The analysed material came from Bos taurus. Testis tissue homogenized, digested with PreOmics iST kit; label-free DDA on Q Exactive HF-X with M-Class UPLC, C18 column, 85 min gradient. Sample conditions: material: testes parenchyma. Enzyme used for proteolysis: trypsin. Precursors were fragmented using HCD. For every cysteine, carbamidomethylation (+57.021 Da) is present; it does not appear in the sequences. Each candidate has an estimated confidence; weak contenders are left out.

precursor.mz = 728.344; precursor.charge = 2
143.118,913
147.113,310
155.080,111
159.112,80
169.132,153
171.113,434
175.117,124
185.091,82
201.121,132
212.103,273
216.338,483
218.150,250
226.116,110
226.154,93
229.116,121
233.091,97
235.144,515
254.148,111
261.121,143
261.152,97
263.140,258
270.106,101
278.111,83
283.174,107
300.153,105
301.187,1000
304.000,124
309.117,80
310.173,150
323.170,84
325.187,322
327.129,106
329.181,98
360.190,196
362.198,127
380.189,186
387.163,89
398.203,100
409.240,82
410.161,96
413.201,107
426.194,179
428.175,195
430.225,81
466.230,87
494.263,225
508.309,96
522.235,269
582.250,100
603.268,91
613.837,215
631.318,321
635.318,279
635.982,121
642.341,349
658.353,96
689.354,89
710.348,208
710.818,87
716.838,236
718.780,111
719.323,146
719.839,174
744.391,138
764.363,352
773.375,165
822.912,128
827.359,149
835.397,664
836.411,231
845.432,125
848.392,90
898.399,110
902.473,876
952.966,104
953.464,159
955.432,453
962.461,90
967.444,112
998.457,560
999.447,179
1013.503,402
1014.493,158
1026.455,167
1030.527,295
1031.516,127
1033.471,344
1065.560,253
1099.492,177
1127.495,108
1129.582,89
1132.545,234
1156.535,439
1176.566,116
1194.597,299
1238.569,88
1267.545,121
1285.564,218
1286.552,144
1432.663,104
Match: GIEGTYAELCTNK
Probability: 0.99
Lower-ranked matches: none
Calculated mass: 1454.6711 Da; Intensity explained: 26%; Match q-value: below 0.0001; Protein match: Long-chain-fatty-acid--CoA ligase (ACSL6, A0A3Q1NEA4); Precursor neutral mass: 1454.673 Da; Order not shown by the fragments: G1-I2
Annotated peaks:
* 143.12 = a2
* 147.11 = y1
* 171.11 = b2
* 261.15 = y2
* 300.15 = b3
* 362.20 = y3
* 522.24 = y4
* 603.27 = b6-H2O
* 635.32 = y5
* 719.84 = prec-NH3^2
* 764.36 = y6
* 835.40 = y7
* 998.46 = y8
* 1099.49 = y9
* 1156.54 = y10
* 1267.55 = y11-H2O
* 1285.56 = y11